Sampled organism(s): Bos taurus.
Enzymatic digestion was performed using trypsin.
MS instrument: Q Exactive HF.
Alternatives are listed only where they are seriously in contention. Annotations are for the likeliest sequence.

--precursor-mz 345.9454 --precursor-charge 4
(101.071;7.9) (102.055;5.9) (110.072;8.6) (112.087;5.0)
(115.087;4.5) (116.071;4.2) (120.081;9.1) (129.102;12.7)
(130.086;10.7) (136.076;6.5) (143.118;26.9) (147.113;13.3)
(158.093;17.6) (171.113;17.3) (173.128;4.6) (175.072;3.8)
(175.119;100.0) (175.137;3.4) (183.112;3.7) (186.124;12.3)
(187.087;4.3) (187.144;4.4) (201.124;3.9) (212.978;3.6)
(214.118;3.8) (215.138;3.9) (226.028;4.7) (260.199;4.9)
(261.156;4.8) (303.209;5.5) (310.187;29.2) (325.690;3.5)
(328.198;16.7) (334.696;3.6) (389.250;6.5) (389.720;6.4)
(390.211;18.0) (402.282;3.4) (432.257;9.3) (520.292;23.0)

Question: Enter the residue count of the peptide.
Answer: It has 11 residues.

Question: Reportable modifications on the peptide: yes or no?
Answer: No, there is none to report.

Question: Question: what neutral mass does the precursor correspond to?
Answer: Multiplying (m/z − 1.00728) by 4 gives a neutral mass of 1379.752 Da.

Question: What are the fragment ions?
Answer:
101.071 → imm. Q
102.055 → imm. E
110.072 → imm. H
112.087 → imm. R-NH3
158.093 → y1-NH3+
175.119 → y1+
187.144 → a2+
215.138 → b2+
325.690 → y5-H2O++
334.696 → y5++
389.720 → y6-H2O++
390.211 → y6-NH3++
402.282 → y3+

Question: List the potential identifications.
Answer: LTQELQEHVKR
Estimated confidence: very high
Close rivals: nothing close

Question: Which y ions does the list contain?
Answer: y1, y3 and y5.